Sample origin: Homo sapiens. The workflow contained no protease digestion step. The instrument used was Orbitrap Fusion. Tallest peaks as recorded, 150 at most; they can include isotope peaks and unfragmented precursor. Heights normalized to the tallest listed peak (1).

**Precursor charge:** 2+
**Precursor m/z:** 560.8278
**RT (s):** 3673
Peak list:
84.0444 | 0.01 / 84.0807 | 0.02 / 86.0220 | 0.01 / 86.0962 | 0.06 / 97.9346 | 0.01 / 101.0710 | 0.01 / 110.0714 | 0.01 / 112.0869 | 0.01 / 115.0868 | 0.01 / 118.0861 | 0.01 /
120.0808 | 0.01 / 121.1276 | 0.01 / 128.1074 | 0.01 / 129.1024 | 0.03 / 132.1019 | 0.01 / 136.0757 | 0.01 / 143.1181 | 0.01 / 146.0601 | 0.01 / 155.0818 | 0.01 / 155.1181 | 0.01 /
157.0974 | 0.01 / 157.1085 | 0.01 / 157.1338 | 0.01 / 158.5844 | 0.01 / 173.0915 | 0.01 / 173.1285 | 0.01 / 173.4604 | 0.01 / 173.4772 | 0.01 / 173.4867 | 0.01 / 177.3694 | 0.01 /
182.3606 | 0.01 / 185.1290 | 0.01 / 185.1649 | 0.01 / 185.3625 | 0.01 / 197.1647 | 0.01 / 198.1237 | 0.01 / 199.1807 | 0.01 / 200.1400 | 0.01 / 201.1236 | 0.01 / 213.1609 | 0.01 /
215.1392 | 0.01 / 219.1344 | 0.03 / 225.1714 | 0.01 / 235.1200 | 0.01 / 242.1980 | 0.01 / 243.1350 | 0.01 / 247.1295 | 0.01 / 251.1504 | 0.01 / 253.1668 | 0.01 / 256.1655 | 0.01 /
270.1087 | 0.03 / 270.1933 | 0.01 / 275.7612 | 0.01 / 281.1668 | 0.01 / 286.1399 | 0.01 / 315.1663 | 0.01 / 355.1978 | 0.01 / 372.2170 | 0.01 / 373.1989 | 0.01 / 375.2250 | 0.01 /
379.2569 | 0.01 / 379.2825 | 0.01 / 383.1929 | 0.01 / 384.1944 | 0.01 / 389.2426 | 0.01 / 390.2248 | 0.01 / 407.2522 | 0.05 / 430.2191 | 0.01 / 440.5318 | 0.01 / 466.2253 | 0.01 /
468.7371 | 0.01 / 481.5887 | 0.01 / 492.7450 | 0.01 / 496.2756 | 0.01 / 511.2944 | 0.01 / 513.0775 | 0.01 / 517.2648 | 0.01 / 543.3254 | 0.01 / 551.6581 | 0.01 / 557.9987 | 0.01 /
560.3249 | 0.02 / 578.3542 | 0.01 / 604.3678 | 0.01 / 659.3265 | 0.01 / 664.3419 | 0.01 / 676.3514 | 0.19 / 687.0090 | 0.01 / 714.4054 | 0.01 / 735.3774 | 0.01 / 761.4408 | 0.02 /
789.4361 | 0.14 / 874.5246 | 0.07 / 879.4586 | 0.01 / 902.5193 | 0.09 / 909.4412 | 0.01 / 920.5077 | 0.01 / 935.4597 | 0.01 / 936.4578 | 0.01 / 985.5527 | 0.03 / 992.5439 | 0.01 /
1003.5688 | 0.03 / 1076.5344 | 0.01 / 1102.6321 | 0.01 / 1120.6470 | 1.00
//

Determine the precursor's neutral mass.
Subtract 1.00728 from the m/z and multiply the result by 2: 1119.641 Da.

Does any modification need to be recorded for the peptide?
The answer is no.

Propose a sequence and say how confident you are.
1. RLHPGDLITV 99%

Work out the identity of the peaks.
1120.6470 is parent, 676.3514 is b6, 789.4361 is b7, 902.5193 is b8, 874.5246 is a8, 86.0962 is L/I immonium, 407.2522 is b3, 219.1344 is y2, 985.5527 is b9-H2O, 270.1087 is int PGD, 1003.5688 is b9, 761.4408 is a7, 659.3265 is b6-NH3, 383.1929 is int PGDL, 379.2569 is a3, 201.1236 is y2-H2O, 714.4054 is y7, 390.2248 is b3-NH3, 118.0861 is y1, 110.0714 is H immonium, 389.2426 is b3-H2O, 281.1668 is b5²⁺, 270.1933 is b2, 112.0869 is R-NH3 immonium, 496.2756 is int PGDLI, 286.1399 is int GDL, 253.1668 is b2-NH3, 242.1980 is a2, 384.1944 is int PGDL 13C

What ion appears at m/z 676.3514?
That's b6 at m/z 676.3514, in other words the first 6 residues (RLHPGD), charge 1+.

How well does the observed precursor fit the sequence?
Against the calculated m/z of 560.8273, the error is +0.9 ppm.

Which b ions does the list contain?
b2, b3, b5, b6, b7, b8 and b9.